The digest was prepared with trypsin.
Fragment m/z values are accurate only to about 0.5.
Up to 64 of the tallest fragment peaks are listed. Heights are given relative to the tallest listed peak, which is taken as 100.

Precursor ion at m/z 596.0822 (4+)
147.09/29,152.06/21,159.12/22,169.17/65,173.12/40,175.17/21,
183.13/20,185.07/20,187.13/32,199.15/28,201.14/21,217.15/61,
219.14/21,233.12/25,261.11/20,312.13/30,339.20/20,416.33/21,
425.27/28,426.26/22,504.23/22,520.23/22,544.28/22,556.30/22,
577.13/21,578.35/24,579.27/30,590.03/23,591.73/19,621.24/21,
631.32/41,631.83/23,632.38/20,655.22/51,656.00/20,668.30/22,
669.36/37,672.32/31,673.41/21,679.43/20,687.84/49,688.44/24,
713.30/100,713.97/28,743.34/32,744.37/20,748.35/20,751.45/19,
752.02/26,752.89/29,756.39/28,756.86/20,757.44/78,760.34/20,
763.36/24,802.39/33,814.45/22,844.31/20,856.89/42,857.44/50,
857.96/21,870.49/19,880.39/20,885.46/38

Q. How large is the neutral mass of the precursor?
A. The value is 2380.300 Da, the product of (m/z − 1.00728) and 4.

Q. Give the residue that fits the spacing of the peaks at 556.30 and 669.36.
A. Delta = 113.06; match: leucine or isoleucine (L/I) (residue mass 113.08).

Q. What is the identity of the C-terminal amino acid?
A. K, that is, lysine.

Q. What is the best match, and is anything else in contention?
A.
* LMSSHLPIQIFTKAFFSSKAK: almost certain

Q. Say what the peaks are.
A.
m/z 713.30: y19+++
m/z 217.15: a2+
m/z 655.22: y17+++
m/z 857.44: y15++
m/z 687.84: y12++
m/z 631.32: y11++
m/z 885.46: y8+
m/z 669.36: b6+
m/z 147.09: y1+
m/z 752.02: y13++
m/z 504.23: b9++
m/z 520.23: y5+
m/z 556.30: b5+
m/z 814.45: y7+
m/z 748.35: b7-H2O+
m/z 591.73: p-H2O++++

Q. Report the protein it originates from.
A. Sulfotransferase 2B1 (SULT2B1, O00204), residues 121 to 141.

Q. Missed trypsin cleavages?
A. Count: 2. Location: after K13 and K19.

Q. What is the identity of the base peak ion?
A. The m/z 713.30 peak is y19+++, meaning the last 19 residues (SSHLPIQIFTKAFFSSKAK), charge 3+.